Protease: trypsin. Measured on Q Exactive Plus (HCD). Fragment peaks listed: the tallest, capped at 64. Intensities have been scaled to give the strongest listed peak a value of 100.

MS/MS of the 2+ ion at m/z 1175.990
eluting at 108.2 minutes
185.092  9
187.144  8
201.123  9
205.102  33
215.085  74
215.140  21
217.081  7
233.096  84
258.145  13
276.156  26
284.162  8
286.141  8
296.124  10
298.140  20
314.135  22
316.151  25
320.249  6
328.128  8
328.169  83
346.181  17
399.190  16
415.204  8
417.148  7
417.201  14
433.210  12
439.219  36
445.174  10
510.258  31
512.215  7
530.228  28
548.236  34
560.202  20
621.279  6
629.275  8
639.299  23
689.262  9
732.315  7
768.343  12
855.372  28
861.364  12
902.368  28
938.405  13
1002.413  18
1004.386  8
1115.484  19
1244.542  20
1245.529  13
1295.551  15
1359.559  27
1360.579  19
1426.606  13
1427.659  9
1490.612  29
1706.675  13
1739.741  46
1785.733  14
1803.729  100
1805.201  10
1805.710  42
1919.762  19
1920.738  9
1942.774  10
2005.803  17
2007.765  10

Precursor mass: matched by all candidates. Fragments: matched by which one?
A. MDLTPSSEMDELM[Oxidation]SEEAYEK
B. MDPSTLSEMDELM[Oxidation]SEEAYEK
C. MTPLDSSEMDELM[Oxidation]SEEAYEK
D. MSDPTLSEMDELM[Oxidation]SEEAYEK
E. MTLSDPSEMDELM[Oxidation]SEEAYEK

E (MTLSDPSEMDELM[Oxidation]SEEAYEK).

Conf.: 99%
Peaks accounted for: 276.156 y2 | 439.219 y3 | 510.258 y4 | 639.299 y5 | 768.343 y6 | 855.372 y7 | 1002.413 y8 | 1115.484 y9 | 1244.542 y10 | 1359.559 y11 | 1490.612 y12 | 1706.675 y14 | 1803.729 y15 | 902.368 y15^2+ | 2005.803 y17 | 233.096 b2 | 346.181 b3 | 433.210 b4 | 548.236 b5 | 732.315 b7 | 861.364 b8 | 258.145 y2-18 | 621.279 y5-18 | 938.405 y8-64 | 1426.606 y12-64 | 1739.741 y15-64 | 1785.733 y15-18 | 215.085 b2-18 | 328.169 b3-18 | 415.204 b4-18 | 530.228 b5-18 | 205.102 a2 | 185.092 internal-PS | 187.144 internal-TL-28 | 201.123 internal-LS | 215.140 internal-TL | 217.081 internal-SE | 296.124 internal-PSE-18 | 298.140 internal-LSD-18 | 314.135 internal-PSE | 316.151 internal-LSD | 417.201 internal-TLSD | 445.174 internal-PSEM | 560.202 internal-PSEMD